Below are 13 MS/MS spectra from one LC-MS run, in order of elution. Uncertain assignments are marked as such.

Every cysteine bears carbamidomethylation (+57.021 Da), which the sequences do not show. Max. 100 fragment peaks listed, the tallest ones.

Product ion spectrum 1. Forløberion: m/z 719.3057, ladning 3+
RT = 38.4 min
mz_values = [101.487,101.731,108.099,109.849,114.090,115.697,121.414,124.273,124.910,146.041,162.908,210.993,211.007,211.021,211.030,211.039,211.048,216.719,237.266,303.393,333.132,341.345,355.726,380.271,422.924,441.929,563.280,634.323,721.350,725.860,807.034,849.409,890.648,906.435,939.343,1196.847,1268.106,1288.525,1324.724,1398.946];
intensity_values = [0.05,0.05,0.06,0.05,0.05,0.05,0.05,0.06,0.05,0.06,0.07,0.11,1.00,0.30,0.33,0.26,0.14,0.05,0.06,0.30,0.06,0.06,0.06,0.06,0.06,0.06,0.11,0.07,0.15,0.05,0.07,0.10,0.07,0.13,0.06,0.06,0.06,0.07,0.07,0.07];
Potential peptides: {"TPEDSSESGSGSEGGASASGGSGAK": 0.60}
Observed mass: 2154.895 Da
Fragment assignments:
563.280,y7
634.323,y8
721.350,y9
849.409,y11
906.435,y12

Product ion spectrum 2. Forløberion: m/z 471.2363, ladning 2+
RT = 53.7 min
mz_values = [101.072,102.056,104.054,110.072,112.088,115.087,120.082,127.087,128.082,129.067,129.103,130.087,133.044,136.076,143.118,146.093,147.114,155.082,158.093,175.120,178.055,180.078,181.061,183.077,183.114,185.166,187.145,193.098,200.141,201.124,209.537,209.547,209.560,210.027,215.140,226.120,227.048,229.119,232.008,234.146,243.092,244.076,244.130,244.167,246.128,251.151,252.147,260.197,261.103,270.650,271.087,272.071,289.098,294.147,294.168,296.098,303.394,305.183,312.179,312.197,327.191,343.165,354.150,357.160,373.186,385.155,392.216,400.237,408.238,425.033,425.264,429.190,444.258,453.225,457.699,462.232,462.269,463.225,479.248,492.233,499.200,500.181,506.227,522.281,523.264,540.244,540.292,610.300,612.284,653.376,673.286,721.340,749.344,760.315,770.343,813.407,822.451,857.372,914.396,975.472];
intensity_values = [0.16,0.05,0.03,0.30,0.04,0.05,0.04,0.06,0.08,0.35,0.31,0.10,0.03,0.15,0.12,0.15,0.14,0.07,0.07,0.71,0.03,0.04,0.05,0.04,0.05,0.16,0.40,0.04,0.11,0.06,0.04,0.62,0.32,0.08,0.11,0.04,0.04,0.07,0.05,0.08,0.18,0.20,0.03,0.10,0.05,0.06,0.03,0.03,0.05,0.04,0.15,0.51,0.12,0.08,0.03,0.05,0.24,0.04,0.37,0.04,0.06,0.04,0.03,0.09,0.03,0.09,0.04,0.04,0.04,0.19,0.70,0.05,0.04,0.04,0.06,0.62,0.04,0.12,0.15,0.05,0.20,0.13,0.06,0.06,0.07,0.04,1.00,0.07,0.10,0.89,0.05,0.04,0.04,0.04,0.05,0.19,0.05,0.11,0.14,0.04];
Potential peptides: {"QCIDLHR": 0.99}
Elemental formula: C38H64N14O12S
Bond coverage: 6 of 6
Observed mass: 940.458 Da
Fragment assignments:
101.072,a1
110.072,immonium H
112.088,immonium R-NH3
133.044,immonium C(cam)
158.093,y1-NH3
175.120,y1
201.124,ID-CO internal
229.119,ID internal
251.151,LH internal
261.103,a2
270.650,y4^2+
271.087,b2-H2O
272.071,b2-NH3
289.098,b2
294.168,y2-H2O
312.179,y2
327.191,y5^2+
385.155,b3-NH3
408.238,y3-NH3
425.264,y3
462.232,parent-H2O^2+
499.200,b4-H2O
500.181,b4-NH3
522.281,y4-H2O
523.264,y4-NH3
540.292,y4
612.284,b5-H2O
653.376,y5
749.344,b6-H2O
813.407,y6
Likely co-fragmented peptide: TLMGPGPSNCSHR, charge 3, m/z 471.89; its peaks: b2 215.140, y5 673.286, y6 760.315, y7 857.372, y8 914.396

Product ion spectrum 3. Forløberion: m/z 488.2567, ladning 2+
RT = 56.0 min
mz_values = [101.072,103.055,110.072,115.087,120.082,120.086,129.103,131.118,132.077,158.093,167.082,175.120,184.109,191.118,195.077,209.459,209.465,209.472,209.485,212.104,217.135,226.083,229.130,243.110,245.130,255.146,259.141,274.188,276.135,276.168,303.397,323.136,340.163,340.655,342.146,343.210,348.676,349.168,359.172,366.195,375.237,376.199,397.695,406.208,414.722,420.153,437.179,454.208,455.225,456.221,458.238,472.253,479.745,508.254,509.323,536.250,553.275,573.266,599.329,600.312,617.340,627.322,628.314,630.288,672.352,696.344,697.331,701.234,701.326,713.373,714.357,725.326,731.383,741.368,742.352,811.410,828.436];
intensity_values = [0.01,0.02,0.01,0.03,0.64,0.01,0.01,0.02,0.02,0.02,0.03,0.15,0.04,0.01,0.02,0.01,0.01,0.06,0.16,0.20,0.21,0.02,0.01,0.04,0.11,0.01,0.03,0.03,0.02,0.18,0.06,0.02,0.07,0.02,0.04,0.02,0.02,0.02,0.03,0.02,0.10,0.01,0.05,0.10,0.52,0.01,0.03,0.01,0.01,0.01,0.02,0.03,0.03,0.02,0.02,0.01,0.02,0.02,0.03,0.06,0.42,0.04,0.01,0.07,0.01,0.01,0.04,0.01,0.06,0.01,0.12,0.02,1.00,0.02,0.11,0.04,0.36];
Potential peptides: {"FPNQNVTR": 0.99}
Elemental formula: C42H66N14O13
Bond coverage: 6 of 7
Observed mass: 974.499 Da
Fragment assignments:
101.072,immonium Q
120.082,immonium F
158.093,y1-NH3
175.120,y1
184.109,PN-CO internal
212.104,PN internal
217.135,a2
243.110,NQ internal
245.130,b2
259.141,y2-NH3
276.168,y2
340.163,PNQ internal
342.146,b3-NH3
359.172,b3
366.195,y6^2+
375.237,y3
406.208,y7-NH3^2+
414.722,y7^2+
454.208,PNQN internal
456.221,NQNV internal
472.253,y4-NH3
479.745,parent-NH3^2+
553.275,PNQNV internal
599.329,y5-H2O
600.312,y5-NH3
617.340,y5
713.373,y6-H2O
714.357,y6-NH3
731.383,y6
811.410,y7-NH3
828.436,y7

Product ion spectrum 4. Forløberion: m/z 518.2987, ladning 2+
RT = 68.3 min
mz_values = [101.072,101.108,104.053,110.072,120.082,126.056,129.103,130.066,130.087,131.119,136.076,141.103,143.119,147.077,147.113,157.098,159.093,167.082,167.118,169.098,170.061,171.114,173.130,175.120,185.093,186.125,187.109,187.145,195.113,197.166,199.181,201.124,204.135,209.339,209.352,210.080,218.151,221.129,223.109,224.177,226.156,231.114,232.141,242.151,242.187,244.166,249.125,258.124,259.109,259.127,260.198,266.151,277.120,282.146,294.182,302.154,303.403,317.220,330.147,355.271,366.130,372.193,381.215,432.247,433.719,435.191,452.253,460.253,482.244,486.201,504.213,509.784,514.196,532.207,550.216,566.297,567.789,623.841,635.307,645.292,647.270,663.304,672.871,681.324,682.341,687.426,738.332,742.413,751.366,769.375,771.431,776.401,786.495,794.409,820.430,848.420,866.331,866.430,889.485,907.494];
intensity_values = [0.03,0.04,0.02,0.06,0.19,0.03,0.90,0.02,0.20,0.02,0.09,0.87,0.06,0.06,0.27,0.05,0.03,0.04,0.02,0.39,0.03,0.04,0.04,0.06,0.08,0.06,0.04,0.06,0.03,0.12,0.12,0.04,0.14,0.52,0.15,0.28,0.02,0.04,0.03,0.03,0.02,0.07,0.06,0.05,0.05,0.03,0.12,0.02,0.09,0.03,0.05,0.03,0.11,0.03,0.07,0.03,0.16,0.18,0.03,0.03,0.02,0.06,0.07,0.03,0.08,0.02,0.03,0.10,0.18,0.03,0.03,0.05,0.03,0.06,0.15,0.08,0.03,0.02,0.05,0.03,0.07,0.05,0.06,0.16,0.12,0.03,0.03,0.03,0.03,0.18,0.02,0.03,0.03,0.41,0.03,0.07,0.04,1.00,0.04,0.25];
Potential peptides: {"KLIDNASFK": 0.99}
Elemental formula: C47H78N12O14
Bond coverage: 8 of 8
Observed mass: 1034.583 Da
Fragment assignments:
101.108,a1
120.082,immonium F
129.103,y1-H2O
130.087,y1-NH3
147.113,y1
224.177,b2-H2O
242.187,b2
294.182,y2
355.271,b3
381.215,y3
452.253,y4
509.784,parent-NH3^2+
566.297,y5
681.324,y6
742.413,b7
776.401,y7-H2O
794.409,y7
889.485,b8
907.494,y8
Likely co-fragmented peptide: APPSYSDLGK, charge 2, m/z 517.77; its peaks: b2 169.098, y2 204.135, b3 266.151, y3 317.220, y4 432.247, y6 682.341, y7 769.375, y8 866.430

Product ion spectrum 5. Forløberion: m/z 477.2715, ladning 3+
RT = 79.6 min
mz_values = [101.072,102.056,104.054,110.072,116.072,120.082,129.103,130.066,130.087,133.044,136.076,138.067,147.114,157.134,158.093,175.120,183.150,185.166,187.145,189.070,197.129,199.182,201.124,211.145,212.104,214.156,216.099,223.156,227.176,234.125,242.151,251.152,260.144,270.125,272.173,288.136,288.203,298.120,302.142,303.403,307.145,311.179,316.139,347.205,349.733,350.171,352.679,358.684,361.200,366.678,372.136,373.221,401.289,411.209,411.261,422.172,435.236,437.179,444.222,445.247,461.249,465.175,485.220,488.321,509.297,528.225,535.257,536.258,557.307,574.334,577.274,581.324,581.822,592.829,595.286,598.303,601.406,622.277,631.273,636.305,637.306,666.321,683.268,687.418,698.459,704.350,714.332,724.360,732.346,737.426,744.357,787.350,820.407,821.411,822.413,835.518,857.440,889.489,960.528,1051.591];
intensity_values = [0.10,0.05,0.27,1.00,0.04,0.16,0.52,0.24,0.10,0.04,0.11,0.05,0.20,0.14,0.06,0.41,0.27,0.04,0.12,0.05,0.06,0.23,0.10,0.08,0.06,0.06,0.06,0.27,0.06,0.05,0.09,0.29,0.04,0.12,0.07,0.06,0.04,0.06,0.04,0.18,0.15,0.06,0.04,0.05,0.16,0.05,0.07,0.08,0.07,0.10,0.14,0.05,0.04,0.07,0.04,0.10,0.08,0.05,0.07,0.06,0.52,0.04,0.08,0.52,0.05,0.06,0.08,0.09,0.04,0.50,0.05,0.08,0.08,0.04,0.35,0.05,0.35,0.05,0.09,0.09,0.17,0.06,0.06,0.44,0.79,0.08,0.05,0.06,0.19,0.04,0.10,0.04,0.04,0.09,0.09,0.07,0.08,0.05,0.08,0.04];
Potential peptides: {"HLQTDHPLSIIR": 0.99}
Elemental formula: C63H104N20O18
Bond coverage: 9 of 11
Observed mass: 1428.793 Da
Fragment assignments:
101.072,immonium Q
110.072,immonium H
158.093,y1-NH3
175.120,y1
223.156,a2
251.152,b2
288.203,y2
349.733,y6^2+
361.200,b3-H2O
366.678,b6^2+
401.289,y3
411.261,PLSI internal
435.236,HPLS internal
488.321,y4
577.274,b5-H2O
581.324,y10-H2O^2+
581.822,y10-NH3^2+
595.286,b5
601.406,y5
698.459,y6
704.350,a6
714.332,b6-H2O
732.346,b6
835.518,y7
1051.591,y9
Likely co-fragmented peptide: MKPNCILINTAR, charge 3, m/z 477.59; its peaks: b2 260.144, y3 347.205, y4 461.249, y5 574.334, b5 631.273, y6 687.418, b6 744.357, b7 857.440, y8 960.528

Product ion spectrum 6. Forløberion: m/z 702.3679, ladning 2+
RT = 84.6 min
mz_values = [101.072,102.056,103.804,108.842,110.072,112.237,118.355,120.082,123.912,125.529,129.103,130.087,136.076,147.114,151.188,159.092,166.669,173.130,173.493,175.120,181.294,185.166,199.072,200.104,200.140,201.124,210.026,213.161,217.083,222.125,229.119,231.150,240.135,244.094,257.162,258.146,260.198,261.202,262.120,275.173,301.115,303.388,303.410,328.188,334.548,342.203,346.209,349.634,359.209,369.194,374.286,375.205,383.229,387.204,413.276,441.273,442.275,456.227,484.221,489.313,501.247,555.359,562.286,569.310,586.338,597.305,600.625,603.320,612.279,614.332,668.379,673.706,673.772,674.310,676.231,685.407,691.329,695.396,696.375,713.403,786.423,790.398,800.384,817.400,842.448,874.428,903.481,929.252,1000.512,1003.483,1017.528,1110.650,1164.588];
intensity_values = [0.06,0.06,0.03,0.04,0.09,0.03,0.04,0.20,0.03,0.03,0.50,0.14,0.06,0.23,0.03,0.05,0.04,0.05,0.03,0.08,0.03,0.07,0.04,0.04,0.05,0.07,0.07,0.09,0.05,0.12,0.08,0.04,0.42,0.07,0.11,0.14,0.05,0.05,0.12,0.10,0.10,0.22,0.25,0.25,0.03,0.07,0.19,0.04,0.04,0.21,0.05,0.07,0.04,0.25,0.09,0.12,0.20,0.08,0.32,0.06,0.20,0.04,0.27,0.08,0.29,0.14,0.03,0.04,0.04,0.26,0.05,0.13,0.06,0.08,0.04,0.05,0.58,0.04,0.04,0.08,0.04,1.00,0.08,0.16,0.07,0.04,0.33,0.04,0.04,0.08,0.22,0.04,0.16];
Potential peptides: {"(pyro)-QKFNIVESEAQK": 0.99}
Elemental formula: C62H98N16O21
Bond coverage: 9 of 11
Observed mass: 1402.721 Da
Fragment assignments:
101.072,immonium Q
102.056,immonium E
120.082,immonium F
129.103,y1-H2O
130.087,y1-NH3
147.114,y1
185.166,IV-CO internal
199.072,ES-H2O internal
200.104,AQ internal
201.124,VE-CO internal
213.161,IV internal
217.083,ES internal
222.125,b2-H2O
229.119,VE internal
240.135,b2
257.162,y2-H2O
258.146,y2-NH3
262.120,FN internal
275.173,y2
342.203,IVE internal
346.209,y3
359.209,a3
369.194,b3-H2O
375.205,FNI internal
387.204,b3
484.221,b4-NH3
501.247,b4
562.286,y5
586.338,a5
597.305,b5-NH3
614.332,b5
685.407,a6
691.329,y6
695.396,b6-H2O
696.375,b6-NH3
713.403,b6
790.398,y7
842.448,b7
903.481,y8
1017.528,y9
1164.588,y10

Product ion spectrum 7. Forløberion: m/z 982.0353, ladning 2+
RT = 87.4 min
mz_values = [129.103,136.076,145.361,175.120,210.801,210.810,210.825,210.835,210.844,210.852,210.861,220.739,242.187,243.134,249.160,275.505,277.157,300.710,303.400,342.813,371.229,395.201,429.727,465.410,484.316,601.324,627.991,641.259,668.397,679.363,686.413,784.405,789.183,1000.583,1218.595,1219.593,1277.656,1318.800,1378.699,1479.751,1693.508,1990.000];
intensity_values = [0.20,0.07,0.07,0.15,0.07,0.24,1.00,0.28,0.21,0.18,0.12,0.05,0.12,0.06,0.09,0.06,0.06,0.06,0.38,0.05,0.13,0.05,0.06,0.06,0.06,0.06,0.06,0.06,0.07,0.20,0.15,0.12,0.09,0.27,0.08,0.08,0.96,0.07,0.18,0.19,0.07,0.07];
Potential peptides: {"IKELTTPQASTEYVINR": 0.90}
Elemental formula: C86H143N23O29
Bond coverage: 6 of 16
Observed mass: 1962.056 Da
Fragment assignments:
136.076,immonium Y
175.120,y1
242.187,b2
371.229,b3
484.316,b4
668.397,b6-H2O
686.413,b6
1277.656,y11
1378.699,y12
1479.751,y13

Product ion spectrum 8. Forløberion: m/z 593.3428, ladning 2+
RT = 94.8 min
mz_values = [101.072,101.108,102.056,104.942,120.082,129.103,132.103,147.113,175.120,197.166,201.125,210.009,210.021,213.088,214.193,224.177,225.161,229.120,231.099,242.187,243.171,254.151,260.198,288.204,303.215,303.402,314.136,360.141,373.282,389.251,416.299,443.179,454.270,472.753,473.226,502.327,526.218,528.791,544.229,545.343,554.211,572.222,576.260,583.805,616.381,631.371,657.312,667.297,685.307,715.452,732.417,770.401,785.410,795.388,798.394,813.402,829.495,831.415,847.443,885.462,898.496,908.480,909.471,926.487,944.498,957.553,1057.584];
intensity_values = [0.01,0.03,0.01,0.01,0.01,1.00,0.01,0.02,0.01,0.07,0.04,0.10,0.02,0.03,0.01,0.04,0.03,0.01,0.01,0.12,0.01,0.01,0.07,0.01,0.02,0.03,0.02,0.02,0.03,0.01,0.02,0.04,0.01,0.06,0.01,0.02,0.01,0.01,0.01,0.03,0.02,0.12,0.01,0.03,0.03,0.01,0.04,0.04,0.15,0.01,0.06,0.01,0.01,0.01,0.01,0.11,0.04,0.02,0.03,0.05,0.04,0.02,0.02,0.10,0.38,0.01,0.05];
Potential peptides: {"KLPDTEELKL": 0.99}
Elemental formula: C53H92N12O18
Bond coverage: 9 of 9
Observed mass: 1184.671 Da
Fragment assignments:
101.108,a1
102.056,immonium E
132.103,y1
214.193,a2
224.177,b2-H2O
225.161,b2-NH3
242.187,b2
243.171,y2-NH3
260.198,y2
314.136,PDT internal
360.141,TEE internal
373.282,y3
443.179,PDTE internal
454.270,b4
472.753,y8^2+
473.226,TEEL internal
502.327,y4
572.222,PDTEE internal
631.371,y5
685.307,PDTEEL internal
732.417,y6
785.410,a7
795.388,b7-H2O
813.402,b7
847.443,y7
898.496,a8
908.480,b8-H2O
926.487,b8
944.498,y8
1057.584,y9

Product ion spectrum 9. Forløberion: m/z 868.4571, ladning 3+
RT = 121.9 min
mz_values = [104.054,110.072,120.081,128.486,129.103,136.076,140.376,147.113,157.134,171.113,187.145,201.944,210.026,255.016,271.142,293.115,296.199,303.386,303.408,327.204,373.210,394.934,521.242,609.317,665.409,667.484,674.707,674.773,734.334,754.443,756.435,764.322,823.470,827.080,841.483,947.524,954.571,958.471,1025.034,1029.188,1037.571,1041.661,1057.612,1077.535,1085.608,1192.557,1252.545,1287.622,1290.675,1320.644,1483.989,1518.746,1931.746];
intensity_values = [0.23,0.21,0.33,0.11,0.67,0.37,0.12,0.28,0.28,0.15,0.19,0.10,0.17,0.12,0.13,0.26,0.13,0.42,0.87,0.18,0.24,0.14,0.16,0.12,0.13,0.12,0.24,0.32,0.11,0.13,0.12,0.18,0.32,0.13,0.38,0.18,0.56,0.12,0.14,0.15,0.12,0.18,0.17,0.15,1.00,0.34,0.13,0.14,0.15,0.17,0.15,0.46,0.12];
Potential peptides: {"LREELLSIMPTKDSLLNEENMK": 0.90}
Elemental formula: C111H191N29O38S2
Bond coverage: 10 of 21
Observed mass: 2602.349 Da
Fragment assignments:
104.054,immonium M
129.103,y1-H2O
147.113,y1
327.204,PTK internal
521.242,y4
754.443,b6
764.322,y6
823.470,b7-H2O
841.483,b7
954.571,b8
1057.612,a9
1077.535,y9
1085.608,b9
1192.557,y10
1320.644,y11
1518.746,y13

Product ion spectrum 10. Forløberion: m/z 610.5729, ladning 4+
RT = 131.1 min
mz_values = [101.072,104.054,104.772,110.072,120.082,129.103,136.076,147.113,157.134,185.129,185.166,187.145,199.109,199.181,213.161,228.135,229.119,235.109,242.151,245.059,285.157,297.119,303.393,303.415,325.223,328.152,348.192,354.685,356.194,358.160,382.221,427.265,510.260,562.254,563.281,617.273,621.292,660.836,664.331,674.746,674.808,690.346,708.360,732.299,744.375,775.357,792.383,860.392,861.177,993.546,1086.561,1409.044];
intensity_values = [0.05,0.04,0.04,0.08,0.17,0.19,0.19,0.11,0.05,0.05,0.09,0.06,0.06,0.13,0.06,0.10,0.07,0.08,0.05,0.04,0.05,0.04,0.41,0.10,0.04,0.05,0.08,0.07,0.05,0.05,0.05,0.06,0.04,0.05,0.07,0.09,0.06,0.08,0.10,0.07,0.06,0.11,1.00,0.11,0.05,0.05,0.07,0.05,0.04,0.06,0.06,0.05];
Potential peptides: {"MRDVDDKIIYALNALPTESFK": 0.90}
Elemental formula: C109H175N27O34S
Bond coverage: 8 of 20
Observed mass: 2438.262 Da
Fragment assignments:
104.054,immonium M
120.082,immonium F
129.103,y1-H2O
136.076,immonium Y
147.113,y1
157.134,AL-CO internal
185.129,AL internal
199.109,PT internal
228.135,LN internal
235.109,YA internal
328.152,PTE internal
348.192,IYA internal
354.685,y6^2+
510.260,y4
562.254,PTESF internal
617.273,b5
660.836,b11^2+
690.346,y6-H2O
708.360,y6
732.299,b6
860.392,b7
1086.561,b9
Likely co-fragmented peptide: NGIALLIDEVQTGGGSTGK, charge 3, m/z 610.66; its peaks: b3 285.157, b4 356.194, y7 563.281, y8 664.331, y9 792.383

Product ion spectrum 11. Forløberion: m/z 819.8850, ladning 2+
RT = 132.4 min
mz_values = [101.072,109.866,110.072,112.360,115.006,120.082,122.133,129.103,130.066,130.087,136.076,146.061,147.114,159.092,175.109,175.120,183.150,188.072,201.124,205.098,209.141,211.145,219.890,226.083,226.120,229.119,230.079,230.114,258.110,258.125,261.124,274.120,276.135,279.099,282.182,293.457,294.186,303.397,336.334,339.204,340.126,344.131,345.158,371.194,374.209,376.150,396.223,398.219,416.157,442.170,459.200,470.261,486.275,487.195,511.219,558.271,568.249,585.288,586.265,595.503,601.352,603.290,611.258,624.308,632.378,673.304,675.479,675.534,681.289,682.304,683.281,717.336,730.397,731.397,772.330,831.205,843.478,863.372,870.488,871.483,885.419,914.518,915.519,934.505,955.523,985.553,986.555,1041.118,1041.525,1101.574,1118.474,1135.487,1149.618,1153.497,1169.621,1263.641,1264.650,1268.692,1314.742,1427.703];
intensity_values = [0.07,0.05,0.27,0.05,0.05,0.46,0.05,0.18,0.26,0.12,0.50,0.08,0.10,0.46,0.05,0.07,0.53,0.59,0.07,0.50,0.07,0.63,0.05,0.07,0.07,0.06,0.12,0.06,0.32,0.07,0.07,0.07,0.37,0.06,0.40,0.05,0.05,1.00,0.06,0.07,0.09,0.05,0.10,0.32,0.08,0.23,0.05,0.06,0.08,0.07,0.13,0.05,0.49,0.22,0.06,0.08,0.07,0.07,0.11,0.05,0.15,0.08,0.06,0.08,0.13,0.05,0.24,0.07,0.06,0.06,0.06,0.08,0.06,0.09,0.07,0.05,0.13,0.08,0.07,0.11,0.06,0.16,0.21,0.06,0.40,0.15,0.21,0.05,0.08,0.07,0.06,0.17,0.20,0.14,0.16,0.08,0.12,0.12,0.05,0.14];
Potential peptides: {"QNGGFVNYDGTPLAW": 0.90}
Elemental formula: C75H103N19O23
Bond coverage: 5 of 14
Observed mass: 1637.755 Da
Fragment assignments:
101.072,a1
120.082,immonium F
136.076,immonium Y
159.092,immonium W
205.098,y1
226.083,b2-NH3
258.125,y2-H2O
276.135,y2
282.182,PLA internal
340.126,b4-NH3
486.275,y4
487.195,b5-NH3
585.288,b6-H2O
586.265,b6-NH3
603.290,b6
717.336,b7
863.372,b8-NH3
1135.487,b11-H2O
1153.497,b11

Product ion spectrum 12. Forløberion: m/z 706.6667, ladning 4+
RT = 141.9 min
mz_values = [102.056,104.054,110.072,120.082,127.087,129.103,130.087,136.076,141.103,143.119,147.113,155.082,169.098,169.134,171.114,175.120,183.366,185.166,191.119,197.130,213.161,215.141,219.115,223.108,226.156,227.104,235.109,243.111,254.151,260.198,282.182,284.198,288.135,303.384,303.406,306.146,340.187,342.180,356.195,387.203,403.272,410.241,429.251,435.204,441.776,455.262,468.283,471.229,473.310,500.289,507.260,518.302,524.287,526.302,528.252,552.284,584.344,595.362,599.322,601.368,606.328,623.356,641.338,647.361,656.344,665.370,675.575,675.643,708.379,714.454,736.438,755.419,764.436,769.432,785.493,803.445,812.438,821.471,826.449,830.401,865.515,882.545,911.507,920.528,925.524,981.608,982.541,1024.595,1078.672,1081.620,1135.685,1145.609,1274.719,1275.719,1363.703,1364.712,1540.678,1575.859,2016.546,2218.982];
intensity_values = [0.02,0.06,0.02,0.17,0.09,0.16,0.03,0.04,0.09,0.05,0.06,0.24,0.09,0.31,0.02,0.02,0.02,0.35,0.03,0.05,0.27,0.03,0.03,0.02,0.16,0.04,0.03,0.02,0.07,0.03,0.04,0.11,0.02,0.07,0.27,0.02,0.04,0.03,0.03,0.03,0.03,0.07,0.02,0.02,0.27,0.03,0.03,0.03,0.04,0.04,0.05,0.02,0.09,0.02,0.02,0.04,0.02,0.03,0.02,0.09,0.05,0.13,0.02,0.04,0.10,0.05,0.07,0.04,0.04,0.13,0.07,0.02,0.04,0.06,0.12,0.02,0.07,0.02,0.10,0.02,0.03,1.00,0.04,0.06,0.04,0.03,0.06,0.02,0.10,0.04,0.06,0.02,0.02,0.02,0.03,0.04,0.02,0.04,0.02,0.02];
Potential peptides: {"LVAFSFVGVKPEIMGIGPVPAIQNVLK": 0.99}
Elemental formula: C134H219N31O33S
Bond coverage: 18 of 26
Observed mass: 2822.638 Da
Fragment assignments:
102.056,immonium E
104.054,immonium M
120.082,immonium F
127.087,GP-CO internal
129.103,y1-H2O
130.087,y1-NH3
141.103,PA-CO internal
143.119,VA-CO internal
147.113,y1
155.082,GP internal
169.098,PA internal
169.134,PV-CO internal
171.114,VA internal
185.166,a2
191.119,AF-CO internal
197.130,PV internal
213.161,b2
219.115,AF internal
226.156,KP internal
227.104,PE internal
235.109,FS internal
243.111,QN internal
254.151,GPV internal
260.198,y2
282.182,PAI internal
284.198,b3
288.135,AFS-H2O internal
306.146,AFS internal
340.187,PEI internal
342.180,QNV internal
356.195,IQN internal
410.241,PAIQ internal
441.776,y8^2+
455.262,IQNV internal
468.283,KPEI internal
471.229,PEIM internal
473.310,y4
500.289,b5-H2O
518.302,b5
524.287,PAIQN internal
528.252,PEIMG internal
584.344,y5-NH3
601.368,y5
623.356,PAIQNV internal
641.338,PEIMGI internal
647.361,b6-H2O
665.370,b6
714.454,y6
736.438,a7
764.436,b7
785.493,y7
803.445,b8-H2O
865.515,y8-NH3
882.545,y8
920.528,b9
981.608,y9
1078.672,y10
1135.685,y11
1274.719,b12
1275.719,b12 isotope
1575.859,b15

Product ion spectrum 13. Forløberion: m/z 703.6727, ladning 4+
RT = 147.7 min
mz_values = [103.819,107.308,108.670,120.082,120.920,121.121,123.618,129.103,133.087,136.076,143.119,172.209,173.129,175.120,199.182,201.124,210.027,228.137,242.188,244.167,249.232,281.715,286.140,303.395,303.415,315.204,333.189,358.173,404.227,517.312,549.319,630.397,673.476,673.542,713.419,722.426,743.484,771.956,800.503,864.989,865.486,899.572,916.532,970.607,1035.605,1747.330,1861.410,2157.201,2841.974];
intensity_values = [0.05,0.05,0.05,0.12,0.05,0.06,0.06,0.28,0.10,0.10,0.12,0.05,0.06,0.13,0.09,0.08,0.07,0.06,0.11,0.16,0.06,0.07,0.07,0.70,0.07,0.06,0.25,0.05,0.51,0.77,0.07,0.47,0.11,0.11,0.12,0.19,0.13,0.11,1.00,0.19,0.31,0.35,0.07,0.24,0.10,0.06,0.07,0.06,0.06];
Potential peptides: {"KIPLGHTPTVLNTAVADLAVGLLIAASR": 0.90}
Elemental formula: C127H219N35O36
Bond coverage: 13 of 27
Observed mass: 2810.662 Da
Fragment assignments:
173.129,TV-CO internal
175.120,y1
201.124,TV internal
228.137,LN internal
242.188,b2
286.140,VAD internal
333.189,y3
404.227,y4
517.312,y5
630.397,y6
713.419,b14-H2O^2+
722.426,b14^2+
743.484,y7
771.956,b15^2+
800.503,y8
864.989,b17^2+
865.486,b17^2+ isotope
899.572,y9
970.607,y10

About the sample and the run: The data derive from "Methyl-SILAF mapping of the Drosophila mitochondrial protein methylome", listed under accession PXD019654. The sample is from Drosophila melanogaster. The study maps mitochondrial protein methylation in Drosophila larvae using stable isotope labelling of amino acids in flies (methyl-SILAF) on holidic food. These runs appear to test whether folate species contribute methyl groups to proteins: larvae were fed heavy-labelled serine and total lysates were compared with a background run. The protein sample was treated with trypsin for digestion. Fragmentation by HCD.